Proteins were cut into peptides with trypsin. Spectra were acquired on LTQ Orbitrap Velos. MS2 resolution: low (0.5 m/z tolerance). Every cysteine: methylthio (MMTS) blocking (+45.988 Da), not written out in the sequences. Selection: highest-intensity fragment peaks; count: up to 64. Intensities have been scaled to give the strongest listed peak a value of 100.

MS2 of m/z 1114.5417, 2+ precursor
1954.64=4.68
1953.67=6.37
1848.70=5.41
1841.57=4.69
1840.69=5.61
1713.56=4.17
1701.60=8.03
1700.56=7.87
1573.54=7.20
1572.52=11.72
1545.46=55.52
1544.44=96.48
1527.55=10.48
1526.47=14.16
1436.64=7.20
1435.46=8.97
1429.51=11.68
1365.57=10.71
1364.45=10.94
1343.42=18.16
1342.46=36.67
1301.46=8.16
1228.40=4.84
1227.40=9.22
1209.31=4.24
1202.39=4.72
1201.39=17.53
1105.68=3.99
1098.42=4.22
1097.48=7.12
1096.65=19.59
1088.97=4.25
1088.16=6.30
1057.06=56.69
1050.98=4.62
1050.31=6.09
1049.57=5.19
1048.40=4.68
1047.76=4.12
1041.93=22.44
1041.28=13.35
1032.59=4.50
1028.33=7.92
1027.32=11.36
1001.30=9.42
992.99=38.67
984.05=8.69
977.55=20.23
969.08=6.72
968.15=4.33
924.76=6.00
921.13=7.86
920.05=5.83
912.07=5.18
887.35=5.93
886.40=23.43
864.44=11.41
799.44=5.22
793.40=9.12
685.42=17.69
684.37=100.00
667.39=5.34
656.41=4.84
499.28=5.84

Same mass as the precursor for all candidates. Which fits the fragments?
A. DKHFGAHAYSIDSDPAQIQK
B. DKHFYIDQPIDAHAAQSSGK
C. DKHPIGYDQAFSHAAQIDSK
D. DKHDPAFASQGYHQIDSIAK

Candidate A. How many b and y ions does each candidate match? 25 for A, 7 for B, 4 for C and 6 for D.

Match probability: 99%
Labelled peaks: 499.28 is y4-17; 656.41 is b6; 684.37 is y6; 685.42 is y6 isotope; 793.40 is b7; 799.44 is y7; 864.44 is b8; 886.40 is y8; 887.35 is y8 isotope; 977.55 is b18(2+); 984.05 is y18-18(2+); 992.99 is y18(2+); 1001.30 is y9; 1027.32 is b9; 1028.33 is b9 isotope; 1041.28 is b19(2+); 1057.06 is y19(2+); 1201.39 is y11; 1202.39 is y11 isotope; 1209.31 is b11-18; 1227.40 is b11; 1228.40 is b11 isotope; 1342.46 is b12; 1343.42 is b12 isotope; 1364.45 is y12; 1365.57 is y12 isotope; 1429.51 is b13; 1435.46 is y13; 1436.64 is y13 isotope; 1526.47 is b14-18; 1544.44 is b14; 1545.46 is b14 isotope; 1572.52 is y14; 1573.54 is y14 isotope; 1700.56 is y16; 1701.60 is y16 isotope; 1840.69 is b17; 1841.57 is b17 isotope; 1953.67 is b18; 1954.64 is b18 isotope